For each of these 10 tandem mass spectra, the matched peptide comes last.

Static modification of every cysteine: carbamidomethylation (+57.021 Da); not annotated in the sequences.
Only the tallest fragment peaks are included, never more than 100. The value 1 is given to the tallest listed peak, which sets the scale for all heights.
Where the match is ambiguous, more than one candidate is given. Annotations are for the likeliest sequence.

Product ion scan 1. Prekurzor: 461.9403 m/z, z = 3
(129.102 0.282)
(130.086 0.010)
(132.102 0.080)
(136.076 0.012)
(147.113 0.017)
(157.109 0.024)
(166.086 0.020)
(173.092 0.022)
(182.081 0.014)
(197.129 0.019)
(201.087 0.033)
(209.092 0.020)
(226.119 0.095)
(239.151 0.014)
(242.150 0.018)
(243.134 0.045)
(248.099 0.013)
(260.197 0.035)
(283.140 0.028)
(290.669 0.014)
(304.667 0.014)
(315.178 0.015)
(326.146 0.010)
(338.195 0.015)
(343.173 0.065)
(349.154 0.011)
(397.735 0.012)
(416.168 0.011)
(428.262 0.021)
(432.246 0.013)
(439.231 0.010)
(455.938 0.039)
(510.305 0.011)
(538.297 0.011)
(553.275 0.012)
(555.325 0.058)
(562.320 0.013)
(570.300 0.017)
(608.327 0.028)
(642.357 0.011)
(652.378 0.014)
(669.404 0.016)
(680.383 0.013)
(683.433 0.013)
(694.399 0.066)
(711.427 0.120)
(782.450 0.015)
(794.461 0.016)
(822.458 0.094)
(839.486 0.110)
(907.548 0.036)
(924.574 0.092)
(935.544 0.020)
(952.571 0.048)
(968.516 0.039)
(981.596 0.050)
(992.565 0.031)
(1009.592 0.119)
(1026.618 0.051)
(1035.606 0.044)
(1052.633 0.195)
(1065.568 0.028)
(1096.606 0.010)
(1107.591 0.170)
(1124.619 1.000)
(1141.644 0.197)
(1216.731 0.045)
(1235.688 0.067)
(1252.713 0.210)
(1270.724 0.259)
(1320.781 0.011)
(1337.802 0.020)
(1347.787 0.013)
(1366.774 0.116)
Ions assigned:
ion	m/z
y1	132.10
y2	260.20
y4	432.25
b3	343.17
b5	555.33
b6	711.43
b7	839.49
b8	952.57
b9	1009.59
b10	1124.62
b11	1252.71
b3-NH3	326.15
b4-NH3	439.23
b5-NH3	538.30
b6-NH3	694.40
b7-NH3	822.46
b8-NH3	935.54
b9-NH3	992.57
b10-NH3	1107.59
b11-NH3	1235.69
a3	315.18
a6	683.43
a8	924.57
a9	981.60
precursor-H2O^3	455.94
QI internal	242.15
EI internal	243.13
Best match: RGEIVRQIGDKL - 0.99
PTMs: none | Calculated mass: 1382.7994 Da | Precursor mass error: -0.2 ppm | Matched intensity: 57% | Bonds covered: 8 of 11 | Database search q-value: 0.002 | Neutral mass: 1382.799 Da

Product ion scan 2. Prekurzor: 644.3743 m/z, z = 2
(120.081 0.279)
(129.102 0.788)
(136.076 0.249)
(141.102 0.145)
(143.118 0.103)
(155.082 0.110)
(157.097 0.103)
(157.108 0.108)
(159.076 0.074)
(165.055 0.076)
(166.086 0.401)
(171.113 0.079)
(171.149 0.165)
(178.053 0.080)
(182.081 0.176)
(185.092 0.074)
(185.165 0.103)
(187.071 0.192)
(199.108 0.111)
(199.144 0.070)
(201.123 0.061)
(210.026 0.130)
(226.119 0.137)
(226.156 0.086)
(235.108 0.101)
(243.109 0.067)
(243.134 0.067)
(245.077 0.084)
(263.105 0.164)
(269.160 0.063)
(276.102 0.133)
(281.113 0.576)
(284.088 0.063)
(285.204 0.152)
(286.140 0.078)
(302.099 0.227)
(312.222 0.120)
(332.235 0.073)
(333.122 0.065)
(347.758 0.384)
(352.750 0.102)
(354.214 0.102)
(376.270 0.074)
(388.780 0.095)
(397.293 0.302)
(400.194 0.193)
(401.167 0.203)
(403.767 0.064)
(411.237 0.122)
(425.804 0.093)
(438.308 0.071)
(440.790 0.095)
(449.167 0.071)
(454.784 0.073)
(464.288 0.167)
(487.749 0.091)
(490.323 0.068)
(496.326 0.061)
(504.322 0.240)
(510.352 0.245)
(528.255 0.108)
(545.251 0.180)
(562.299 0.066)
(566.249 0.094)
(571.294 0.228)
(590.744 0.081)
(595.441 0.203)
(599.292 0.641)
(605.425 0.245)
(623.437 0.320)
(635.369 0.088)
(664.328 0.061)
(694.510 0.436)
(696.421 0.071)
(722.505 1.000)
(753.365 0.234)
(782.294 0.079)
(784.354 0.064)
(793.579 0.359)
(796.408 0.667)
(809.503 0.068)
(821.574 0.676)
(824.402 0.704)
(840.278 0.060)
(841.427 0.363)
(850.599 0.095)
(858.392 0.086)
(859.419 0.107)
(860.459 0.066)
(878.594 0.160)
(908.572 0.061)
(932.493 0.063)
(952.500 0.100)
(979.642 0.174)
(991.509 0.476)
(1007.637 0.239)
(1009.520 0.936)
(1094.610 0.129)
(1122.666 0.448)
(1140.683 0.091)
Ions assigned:
ion	m/z
y1	166.09
y2	281.11
y5	566.25
b2	285.20
b4	510.35
b5	623.44
b5^2	312.22
b6	722.51
b7	821.57
b8	878.59
b9	1007.64
b9^2	504.32
b10	1122.67
y2-H2O	263.11
y4-H2O	449.17
b5-H2O	605.43
b6-H2O^2	352.75
a5	595.44
a6	694.51
a7	793.58
a8	850.60
a9	979.64
precursor-H2O^2	635.37
GED-H2O internal	284.09
VGE internal	286.14
GED internal	302.10
VGED internal	401.17
PKIV internal	438.31
Imm-F	120.08
Best match: RKPKIVVGEDF - 0.99
PTMs: none | Calculated mass: 1286.7347 Da | Precursor mass error: -0.5 ppm | Matched intensity: 39% | Bonds covered: 8 of 10 | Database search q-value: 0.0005 | Neutral mass: 1286.734 Da

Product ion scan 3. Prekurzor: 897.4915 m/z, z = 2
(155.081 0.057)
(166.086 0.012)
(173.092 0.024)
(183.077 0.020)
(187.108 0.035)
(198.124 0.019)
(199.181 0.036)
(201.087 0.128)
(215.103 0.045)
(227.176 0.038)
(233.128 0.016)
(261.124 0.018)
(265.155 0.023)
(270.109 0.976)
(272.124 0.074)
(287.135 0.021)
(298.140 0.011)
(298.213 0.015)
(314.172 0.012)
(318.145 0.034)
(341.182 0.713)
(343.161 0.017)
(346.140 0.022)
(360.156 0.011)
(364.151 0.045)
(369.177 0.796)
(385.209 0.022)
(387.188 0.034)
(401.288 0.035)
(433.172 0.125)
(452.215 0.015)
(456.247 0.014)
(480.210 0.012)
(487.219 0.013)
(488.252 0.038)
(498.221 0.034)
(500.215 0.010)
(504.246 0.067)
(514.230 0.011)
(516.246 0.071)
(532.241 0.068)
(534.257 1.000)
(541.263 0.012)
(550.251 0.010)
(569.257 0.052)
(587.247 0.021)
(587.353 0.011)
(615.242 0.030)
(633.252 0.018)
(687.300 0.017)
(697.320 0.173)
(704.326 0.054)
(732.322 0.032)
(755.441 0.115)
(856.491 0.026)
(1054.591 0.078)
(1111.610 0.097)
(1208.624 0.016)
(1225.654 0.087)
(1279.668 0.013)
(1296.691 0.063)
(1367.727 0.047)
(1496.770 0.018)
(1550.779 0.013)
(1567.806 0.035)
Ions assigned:
ion	m/z
y3	401.29
y5	587.35
y7	755.44
y8	856.49
y10	1054.59
y11	1111.61
y12	1225.65
y13	1296.69
y14	1367.73
y15	1496.77
y16	1567.81
b2	227.18
b3	298.21
y12-NH3	1208.62
y13-NH3	1279.67
y16-NH3	1550.78
a2	199.18
Best match: IIAEAANGPTTPAADRIL - 0.90
PTMs: none | Calculated mass: 1792.9683 Da | Precursor mass error: +0.1 ppm | Matched intensity: 13% | Bonds covered: 11 of 17 | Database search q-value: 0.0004 | Neutral mass: 1792.968 Da

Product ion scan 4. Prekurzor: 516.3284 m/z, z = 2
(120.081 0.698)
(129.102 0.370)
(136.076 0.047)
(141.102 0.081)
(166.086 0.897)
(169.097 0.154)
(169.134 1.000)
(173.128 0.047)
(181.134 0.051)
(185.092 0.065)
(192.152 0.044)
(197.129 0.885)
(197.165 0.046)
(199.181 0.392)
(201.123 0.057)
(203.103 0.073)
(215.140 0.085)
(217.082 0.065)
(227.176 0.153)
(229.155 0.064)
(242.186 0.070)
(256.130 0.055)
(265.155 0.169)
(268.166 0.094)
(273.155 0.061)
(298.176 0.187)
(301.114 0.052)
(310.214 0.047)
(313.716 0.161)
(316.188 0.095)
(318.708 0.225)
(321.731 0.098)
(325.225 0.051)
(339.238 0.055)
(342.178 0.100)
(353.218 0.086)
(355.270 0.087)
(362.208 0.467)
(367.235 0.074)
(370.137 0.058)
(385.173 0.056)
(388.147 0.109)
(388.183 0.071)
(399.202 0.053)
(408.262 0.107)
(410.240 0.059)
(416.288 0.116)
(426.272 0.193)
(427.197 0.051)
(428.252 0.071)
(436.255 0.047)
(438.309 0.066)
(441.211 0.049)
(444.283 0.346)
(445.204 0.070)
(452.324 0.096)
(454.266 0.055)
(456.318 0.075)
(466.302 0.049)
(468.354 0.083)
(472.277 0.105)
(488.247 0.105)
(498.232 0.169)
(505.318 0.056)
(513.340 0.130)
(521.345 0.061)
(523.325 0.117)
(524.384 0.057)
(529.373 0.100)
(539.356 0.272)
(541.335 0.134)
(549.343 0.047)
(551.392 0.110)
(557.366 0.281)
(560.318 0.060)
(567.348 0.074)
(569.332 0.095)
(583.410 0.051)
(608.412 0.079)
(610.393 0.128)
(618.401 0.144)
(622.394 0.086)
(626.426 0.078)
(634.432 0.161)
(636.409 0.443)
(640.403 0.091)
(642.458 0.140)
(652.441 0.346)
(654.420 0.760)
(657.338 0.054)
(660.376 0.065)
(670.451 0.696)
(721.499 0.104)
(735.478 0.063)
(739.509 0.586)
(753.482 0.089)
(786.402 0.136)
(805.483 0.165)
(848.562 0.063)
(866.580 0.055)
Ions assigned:
ion	m/z
y1	166.09
y2	265.16
y3	362.21
y7	805.48
b2	227.18
b3	355.27
b4	456.32
b5	557.37
b6	670.45
b4-H2O	438.31
b5-H2O	539.36
b6-H2O	652.44
b8-H2O	848.56
a2	199.18
a5	529.37
a6	642.46
TTI-H2O internal	298.18
IPV internal	310.21
TTI internal	316.19
LKTT internal	444.28
Imm-F	120.08
Best match: ILKTTIPVF - 0.99
PTMs: none | Calculated mass: 1030.6427 Da | Precursor mass error: -0.4 ppm | Matched intensity: 36% | Bonds covered: 7 of 8 | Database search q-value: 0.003 | Neutral mass: 1030.642 Da

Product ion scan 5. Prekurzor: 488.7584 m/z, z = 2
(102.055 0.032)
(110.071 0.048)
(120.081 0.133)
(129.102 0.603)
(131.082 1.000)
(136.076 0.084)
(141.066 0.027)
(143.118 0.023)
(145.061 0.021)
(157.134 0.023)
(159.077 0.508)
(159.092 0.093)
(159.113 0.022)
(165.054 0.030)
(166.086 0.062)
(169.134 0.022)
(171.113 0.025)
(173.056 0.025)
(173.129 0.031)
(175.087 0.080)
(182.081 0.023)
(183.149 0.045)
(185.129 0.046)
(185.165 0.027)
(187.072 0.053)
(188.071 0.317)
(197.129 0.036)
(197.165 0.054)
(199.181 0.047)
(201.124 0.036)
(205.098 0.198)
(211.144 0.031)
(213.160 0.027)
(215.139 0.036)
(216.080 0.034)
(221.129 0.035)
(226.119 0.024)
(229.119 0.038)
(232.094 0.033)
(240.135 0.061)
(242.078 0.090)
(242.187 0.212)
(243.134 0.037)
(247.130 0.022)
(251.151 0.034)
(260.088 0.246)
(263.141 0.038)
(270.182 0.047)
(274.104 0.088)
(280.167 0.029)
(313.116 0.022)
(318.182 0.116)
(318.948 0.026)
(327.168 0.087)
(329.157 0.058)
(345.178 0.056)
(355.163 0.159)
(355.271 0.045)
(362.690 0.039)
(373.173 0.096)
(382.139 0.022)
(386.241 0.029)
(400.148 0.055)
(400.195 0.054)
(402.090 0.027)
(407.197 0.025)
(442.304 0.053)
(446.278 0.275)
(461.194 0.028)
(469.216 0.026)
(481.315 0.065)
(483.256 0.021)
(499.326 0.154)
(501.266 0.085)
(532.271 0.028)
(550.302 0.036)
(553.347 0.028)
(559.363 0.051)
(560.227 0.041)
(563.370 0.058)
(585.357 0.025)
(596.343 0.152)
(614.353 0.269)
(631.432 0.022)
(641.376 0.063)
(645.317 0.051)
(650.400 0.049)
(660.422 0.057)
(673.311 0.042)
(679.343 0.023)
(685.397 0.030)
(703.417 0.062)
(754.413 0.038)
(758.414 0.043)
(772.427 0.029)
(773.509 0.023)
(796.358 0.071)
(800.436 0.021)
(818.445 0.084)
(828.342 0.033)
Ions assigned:
ion	m/z
y1	205.10
y2	318.18
y3	446.28
y4	559.36
y6	703.42
y7	818.45
b2	159.08
b3	274.10
b8	772.43
y7-H2O	800.44
b2-H2O	141.07
b4-H2O	313.12
b5-H2O	400.15
b8-H2O	754.41
a2	131.08
DGS-H2O internal	242.08
DGS internal	260.09
IKL internal	355.27
DGSI internal	373.17
GSIK internal	386.24
SIKL internal	442.30
Imm-W	159.09
Best match: SADGSIKLW - 0.99
PTMs: none | Calculated mass: 975.5025 Da | Precursor mass error: -0.3 ppm | Matched intensity: 40% | Bonds covered: 6 of 8 | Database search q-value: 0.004 | Neutral mass: 975.502 Da

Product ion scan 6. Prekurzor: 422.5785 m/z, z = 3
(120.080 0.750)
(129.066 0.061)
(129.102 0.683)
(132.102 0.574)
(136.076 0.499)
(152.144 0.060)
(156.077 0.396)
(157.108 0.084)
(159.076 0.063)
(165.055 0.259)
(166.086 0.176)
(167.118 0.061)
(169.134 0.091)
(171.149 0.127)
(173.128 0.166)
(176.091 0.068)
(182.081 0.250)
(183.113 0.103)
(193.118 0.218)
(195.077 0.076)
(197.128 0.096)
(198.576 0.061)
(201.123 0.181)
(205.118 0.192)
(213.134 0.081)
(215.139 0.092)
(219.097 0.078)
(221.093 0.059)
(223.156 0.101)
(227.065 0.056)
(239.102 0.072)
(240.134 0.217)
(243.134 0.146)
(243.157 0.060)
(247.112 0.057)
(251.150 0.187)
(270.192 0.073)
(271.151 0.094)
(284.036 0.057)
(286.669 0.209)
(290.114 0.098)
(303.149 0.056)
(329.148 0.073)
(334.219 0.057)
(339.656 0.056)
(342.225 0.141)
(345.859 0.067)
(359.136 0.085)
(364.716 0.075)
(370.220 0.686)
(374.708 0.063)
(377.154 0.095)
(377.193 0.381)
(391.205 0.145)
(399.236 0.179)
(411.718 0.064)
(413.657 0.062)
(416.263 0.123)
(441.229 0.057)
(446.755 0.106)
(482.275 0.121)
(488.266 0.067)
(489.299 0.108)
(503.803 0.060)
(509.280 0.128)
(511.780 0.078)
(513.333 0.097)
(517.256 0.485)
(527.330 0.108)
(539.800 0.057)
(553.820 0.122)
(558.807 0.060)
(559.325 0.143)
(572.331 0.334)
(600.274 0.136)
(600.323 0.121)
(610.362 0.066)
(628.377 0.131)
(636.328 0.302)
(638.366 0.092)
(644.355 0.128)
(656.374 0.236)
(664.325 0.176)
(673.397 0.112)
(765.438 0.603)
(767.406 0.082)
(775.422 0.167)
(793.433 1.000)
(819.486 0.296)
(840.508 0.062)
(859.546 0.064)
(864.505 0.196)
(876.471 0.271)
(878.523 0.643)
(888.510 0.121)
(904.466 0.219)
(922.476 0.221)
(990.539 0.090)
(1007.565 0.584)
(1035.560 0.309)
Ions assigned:
ion	m/z
y1	132.10
y5	610.36
b2	270.19
b3	399.24
b4	527.33
b5	656.37
b6	793.43
b8	1035.56
b5-H2O	638.37
b6-H2O	775.42
b7-H2O	888.51
b8-H2O^2	509.28
b9-H2O^2	558.81
a5	628.38
a6	765.44
a8	1007.57
Best match: RLEKEHLEVL - 0.99
PTMs: none | Calculated mass: 1264.7139 Da | Precursor mass error: -0.2 ppm | Matched intensity: 25% | Bonds covered: 7 of 9 | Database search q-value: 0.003 | Neutral mass: 1264.714 Da

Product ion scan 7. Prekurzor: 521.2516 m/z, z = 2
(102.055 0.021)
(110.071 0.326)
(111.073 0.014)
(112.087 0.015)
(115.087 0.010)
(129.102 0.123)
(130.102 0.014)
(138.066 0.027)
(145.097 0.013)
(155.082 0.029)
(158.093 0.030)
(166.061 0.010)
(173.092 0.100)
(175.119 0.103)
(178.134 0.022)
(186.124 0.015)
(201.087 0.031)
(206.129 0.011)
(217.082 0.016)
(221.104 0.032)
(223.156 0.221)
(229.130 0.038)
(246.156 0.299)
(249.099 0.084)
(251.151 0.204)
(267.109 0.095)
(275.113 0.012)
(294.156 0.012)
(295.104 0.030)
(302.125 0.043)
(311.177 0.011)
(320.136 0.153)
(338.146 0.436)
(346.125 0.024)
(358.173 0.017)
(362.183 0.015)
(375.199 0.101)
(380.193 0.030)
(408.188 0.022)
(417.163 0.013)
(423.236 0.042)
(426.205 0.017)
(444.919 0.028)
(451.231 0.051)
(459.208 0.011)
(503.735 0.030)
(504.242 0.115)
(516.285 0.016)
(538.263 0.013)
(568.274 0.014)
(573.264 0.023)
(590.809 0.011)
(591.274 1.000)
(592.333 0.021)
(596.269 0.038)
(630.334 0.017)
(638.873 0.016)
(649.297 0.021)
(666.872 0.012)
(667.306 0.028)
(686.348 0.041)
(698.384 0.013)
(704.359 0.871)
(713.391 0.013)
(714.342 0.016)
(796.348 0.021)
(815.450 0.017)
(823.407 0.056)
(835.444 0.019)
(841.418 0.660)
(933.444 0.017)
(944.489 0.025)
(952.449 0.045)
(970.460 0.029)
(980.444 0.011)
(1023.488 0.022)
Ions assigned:
ion	m/z
y1	175.12
y2	246.16
y3	375.20
y4	504.24
y5	591.27
y6	704.36
y7	841.42
y8	970.46
b2	201.09
b3	338.15
b4	451.23
b5	538.26
b6	667.31
b7	796.35
y1-NH3	158.09
y2-NH3	229.13
y3-NH3	358.17
y5-H2O	573.26
y6-H2O	686.35
y7-H2O	823.41
y8-H2O	952.45
b3-H2O	320.14
b6-H2O	649.30
a2	173.09
a4	423.24
SE internal	217.08
HL-CO internal	223.16
EH-H2O internal	249.10
HL internal	251.15
EH internal	267.11
SEE internal	346.13
EHL-H2O internal	362.18
EHL internal	380.19
SEEA internal	417.16
LSEE internal	459.21
Imm-E	102.06
Imm-H	110.07
Imm-R-NH3	112.09
Imm-H+i	111.07
Best match: AEHLSEEAR - 0.99
PTMs: none | Calculated mass: 1040.4887 Da | Precursor mass error: -0.0 ppm | Matched intensity: 87% | Bonds covered: 8 of 8 | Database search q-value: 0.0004 | Neutral mass: 1040.489 Da

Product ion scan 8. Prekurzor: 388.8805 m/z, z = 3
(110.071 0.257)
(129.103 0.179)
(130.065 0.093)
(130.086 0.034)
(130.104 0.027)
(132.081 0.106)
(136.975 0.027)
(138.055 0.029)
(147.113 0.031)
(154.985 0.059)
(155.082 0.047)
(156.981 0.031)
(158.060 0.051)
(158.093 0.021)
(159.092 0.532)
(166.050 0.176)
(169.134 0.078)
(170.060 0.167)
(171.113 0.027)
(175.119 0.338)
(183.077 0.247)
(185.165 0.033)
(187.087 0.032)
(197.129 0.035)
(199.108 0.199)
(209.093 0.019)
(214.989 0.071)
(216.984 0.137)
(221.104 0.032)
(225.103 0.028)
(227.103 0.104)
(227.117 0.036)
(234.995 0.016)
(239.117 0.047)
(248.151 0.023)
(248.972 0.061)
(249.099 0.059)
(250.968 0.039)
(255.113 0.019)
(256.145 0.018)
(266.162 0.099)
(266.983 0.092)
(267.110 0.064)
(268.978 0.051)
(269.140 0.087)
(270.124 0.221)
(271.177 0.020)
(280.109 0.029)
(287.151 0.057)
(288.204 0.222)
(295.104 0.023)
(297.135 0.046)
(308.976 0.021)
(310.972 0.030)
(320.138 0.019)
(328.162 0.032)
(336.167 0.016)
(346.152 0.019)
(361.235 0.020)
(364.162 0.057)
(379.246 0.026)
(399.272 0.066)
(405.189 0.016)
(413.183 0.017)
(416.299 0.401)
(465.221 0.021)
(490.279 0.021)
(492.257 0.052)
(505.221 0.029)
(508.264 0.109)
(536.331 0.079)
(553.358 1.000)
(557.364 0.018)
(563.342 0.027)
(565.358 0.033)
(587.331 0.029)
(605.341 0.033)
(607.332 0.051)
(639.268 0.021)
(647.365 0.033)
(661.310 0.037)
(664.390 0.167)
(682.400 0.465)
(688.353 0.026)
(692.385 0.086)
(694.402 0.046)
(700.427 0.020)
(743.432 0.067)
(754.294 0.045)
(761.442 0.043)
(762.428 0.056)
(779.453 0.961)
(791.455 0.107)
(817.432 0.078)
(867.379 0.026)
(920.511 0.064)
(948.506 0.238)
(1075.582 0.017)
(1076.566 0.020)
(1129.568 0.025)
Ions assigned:
ion	m/z
y1	175.12
y2	288.20
y3	416.30
y4	553.36
y5	682.40
y6	779.45
y1-NH3	158.09
y2-NH3	271.18
y3-NH3	399.27
y4-NH3	536.33
y5-H2O	664.39
y6-H2O	761.44
y6-NH3	762.43
y7-NH3	948.51
y8-H2O	1075.58
y8-NH3	1076.57
b2-NH3	183.08
b4-H2O	465.22
PE-CO internal	199.11
PE-H2O internal	209.09
PE internal	227.10
EH-H2O internal	249.10
HK internal	266.16
EH internal	267.11
PEH-H2O internal	346.15
PEH internal	364.16
HKL internal	379.25
WPE internal	413.18
PEHK internal	492.26
PEHKL internal	605.34
Imm-H	110.07
Imm-W	159.09
Best match: AQWPEHKLR - 0.99
PTMs: none | Calculated mass: 1163.6200 Da | Precursor mass error: -0.3 ppm | Matched intensity: 63% | Bonds covered: 6 of 8 | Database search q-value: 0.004 | Neutral mass: 1163.620 Da

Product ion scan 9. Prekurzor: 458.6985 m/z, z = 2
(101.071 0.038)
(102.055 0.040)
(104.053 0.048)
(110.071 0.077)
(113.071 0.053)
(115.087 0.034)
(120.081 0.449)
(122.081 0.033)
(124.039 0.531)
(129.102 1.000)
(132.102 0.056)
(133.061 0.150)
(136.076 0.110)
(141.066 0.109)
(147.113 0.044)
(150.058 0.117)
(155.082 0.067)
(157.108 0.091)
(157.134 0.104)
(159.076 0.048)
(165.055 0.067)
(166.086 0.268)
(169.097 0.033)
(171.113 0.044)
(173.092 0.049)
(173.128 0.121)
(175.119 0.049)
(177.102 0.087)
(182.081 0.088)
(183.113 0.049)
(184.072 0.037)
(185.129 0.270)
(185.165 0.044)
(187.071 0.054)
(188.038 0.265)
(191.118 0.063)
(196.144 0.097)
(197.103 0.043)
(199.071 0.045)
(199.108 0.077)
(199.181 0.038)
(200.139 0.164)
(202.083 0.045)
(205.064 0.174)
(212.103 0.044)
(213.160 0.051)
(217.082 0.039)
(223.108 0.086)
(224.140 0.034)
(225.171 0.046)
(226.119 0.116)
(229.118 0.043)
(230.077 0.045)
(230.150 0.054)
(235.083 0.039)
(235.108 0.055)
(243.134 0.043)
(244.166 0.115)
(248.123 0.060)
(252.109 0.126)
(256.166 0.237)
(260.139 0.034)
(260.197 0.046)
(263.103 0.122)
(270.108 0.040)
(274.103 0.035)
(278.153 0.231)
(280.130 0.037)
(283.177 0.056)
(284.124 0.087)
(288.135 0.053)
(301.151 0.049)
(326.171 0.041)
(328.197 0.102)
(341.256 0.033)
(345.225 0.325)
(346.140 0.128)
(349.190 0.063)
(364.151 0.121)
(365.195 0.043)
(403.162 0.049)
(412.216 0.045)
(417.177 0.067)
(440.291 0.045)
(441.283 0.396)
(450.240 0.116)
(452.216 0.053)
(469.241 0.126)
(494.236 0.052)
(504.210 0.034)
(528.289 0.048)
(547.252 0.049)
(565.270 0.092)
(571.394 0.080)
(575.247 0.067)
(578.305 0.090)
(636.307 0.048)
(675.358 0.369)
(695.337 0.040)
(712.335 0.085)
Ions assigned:
ion	m/z
y1	150.06
y2	278.15
y3	349.19
y4	450.24
y5	565.27
y6	712.34
b2	205.06
y5-H2O	547.25
b2-CH4SO	141.07
b3-CH4SO	288.14
b4-CH4SO	403.16
b5-CH4SO	504.21
b6-CH4SO	575.25
Imm-M	104.05
Imm-F	120.08
Best match: GM[Oxidation]FDTAKM - 0.90
PTMs: oxidation on M2 | Calculated mass: 915.3830 Da | Precursor mass error: -0.6 ppm | Matched intensity: 17% | Bonds covered: 6 of 7 | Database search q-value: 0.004 | Neutral mass: 915.382 Da

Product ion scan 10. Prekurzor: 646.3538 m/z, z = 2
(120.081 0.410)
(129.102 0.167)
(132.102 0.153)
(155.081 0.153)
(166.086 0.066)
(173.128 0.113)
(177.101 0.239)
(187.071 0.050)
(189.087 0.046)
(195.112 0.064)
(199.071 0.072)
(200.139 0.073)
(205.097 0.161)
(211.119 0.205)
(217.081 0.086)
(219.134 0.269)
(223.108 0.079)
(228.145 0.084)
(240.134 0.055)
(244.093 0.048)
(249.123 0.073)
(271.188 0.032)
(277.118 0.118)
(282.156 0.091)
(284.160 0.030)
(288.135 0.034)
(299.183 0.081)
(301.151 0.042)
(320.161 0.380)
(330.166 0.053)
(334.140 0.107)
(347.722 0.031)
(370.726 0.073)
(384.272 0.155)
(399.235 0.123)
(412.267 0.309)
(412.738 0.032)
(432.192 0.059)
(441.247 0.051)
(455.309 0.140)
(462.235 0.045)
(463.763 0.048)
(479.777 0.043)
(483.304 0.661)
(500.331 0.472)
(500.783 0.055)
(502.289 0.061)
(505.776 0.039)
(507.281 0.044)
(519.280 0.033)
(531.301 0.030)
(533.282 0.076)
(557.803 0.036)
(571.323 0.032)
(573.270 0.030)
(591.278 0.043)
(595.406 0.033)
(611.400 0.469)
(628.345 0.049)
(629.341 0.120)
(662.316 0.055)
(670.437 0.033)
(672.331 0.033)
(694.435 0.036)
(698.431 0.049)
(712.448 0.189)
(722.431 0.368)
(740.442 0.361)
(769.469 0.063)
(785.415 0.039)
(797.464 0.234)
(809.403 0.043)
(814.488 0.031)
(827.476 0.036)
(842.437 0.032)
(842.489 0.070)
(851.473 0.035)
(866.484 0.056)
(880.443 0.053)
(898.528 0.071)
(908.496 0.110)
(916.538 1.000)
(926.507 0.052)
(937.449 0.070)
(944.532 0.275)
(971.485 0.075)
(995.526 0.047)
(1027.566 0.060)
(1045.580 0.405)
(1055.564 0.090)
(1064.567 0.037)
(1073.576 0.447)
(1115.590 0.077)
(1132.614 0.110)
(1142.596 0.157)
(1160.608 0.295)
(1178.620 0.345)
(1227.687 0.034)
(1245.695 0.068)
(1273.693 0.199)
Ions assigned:
ion	m/z
y1	132.10
y2	219.13
y7	809.40
y8	880.44
y10	1064.57
b2	228.15
b3	299.18
b4	412.27
b5	483.30
b6	611.40
b7	740.44
b7^2	370.73
b8	797.46
b8^2	399.24
b9	944.53
b10	1073.58
b11	1160.61
y3-H2O	330.17
b2-NH3	211.12
b3-NH3	282.16
b7-H2O	722.43
b9-H2O^2	463.76
b10-H2O	1055.56
b11-H2O	1142.60
a3	271.19
a4	384.27
a5	455.31
a7	712.45
a8	769.47
a9	916.54
a10	1045.58
a11	1132.61
GF-CO internal	177.10
EG internal	187.07
ES-CO internal	189.09
ES-H2O internal	199.07
AK internal	200.14
GF internal	205.10
ES internal	217.08
FE-CO internal	249.12
FE internal	277.12
EGF internal	334.14
KEGF internal	462.24
Imm-F	120.08
Best match: ARAIAKEGFESI - 0.99
PTMs: none | Calculated mass: 1290.6932 Da | Precursor mass error: -0.1 ppm | Matched intensity: 66% | Bonds covered: 10 of 11 | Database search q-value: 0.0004 | Neutral mass: 1290.693 Da

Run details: The sample comes from Caenorhabditis elegans. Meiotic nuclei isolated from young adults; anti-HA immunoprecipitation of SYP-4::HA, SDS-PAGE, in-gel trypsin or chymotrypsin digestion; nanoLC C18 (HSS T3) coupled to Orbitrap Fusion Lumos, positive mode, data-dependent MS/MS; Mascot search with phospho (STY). The enzyme used for digestion was chymotrypsin.